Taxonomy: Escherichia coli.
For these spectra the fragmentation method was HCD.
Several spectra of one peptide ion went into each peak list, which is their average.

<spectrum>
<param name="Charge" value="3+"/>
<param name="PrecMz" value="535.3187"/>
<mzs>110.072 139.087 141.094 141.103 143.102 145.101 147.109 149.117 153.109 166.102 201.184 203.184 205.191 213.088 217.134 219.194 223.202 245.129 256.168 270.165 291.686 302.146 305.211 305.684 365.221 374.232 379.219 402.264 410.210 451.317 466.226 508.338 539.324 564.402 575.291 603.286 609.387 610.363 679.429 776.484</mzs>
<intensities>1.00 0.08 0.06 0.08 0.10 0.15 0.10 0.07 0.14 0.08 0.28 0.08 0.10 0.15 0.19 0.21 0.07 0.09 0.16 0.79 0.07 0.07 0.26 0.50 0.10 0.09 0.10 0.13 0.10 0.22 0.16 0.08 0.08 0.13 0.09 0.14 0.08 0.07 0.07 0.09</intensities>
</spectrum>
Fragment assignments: 451.317 -> y1 +K[iTRAQ8plex]; 564.402 -> y2 +L; 679.429 -> y3 +D; 776.484 -> y4 +P; 402.264 -> b1 +[iTRAQ8plex]-P; 539.324 -> b2 +H; 270.165 -> b2++; 610.363 -> b3 +A; 305.684 -> b3++; 379.219 -> b4++ +F; 213.088 -> internal PD; 110.072 -> imm H; 305.211 -> whole tag
Assignment: [iTRAQ8plex]-PHAFAPDLK[iTRAQ8plex], 99%
PTMs: an iTRAQ 8-plex tag on the N-terminus and an iTRAQ 8-plex tag on K9; Bond coverage: 8 of 8; From protein: Fructoselysine 3-epimerase (frlC, P45541); Residues: 37-45; Residues whose order the peaks leave open: none